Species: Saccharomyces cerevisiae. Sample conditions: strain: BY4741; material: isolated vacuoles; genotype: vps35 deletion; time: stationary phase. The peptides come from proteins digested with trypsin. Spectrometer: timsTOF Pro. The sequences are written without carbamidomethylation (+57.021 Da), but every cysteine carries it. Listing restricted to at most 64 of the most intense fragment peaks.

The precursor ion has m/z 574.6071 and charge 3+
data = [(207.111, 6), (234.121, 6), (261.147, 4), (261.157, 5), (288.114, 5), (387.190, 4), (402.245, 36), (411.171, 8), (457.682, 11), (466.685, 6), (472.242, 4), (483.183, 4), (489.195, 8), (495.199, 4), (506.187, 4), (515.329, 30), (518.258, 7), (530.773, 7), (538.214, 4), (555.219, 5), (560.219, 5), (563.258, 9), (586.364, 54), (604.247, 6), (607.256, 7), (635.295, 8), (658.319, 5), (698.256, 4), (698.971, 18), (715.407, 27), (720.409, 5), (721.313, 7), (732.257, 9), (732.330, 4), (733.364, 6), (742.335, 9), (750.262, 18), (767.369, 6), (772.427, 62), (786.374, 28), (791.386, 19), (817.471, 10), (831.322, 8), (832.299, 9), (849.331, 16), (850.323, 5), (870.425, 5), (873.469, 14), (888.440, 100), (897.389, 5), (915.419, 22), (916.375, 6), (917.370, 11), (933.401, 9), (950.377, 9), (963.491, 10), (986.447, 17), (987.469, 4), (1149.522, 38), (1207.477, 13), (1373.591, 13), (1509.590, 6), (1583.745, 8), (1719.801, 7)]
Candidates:
1. EDM(ox)KDDVTGEALVQR, 0.99
Mass error: +3.3 ppm | Explained intensity: 40% | Backbone bonds with an ion: 7 of 14 | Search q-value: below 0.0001 | Protein's organism: Saccharomyces cerevisiae | Residues the ladder does not order: E1-D6, V13-R15
Assigned peaks:
402.245	y3
515.329	y4
586.364	y5
715.407	y6
772.427	y7
873.469	y8
750.262	b6
849.331	b7
950.377	b8
1207.477	b11
604.247	b11²⁺
732.257	b6-H2O
831.322	b7-H2O
832.299	b7-NH3
466.685	b8-H2O²⁺
495.199	b9-H2O²⁺
560.219	b10-NH3²⁺
506.187	int DM(ox)KD
Probably mixed in: YAEGAYNFSK, 2+, precursor 575.26. Ions: y5 658.319, y7 786.374, y8 915.419, b8 916.375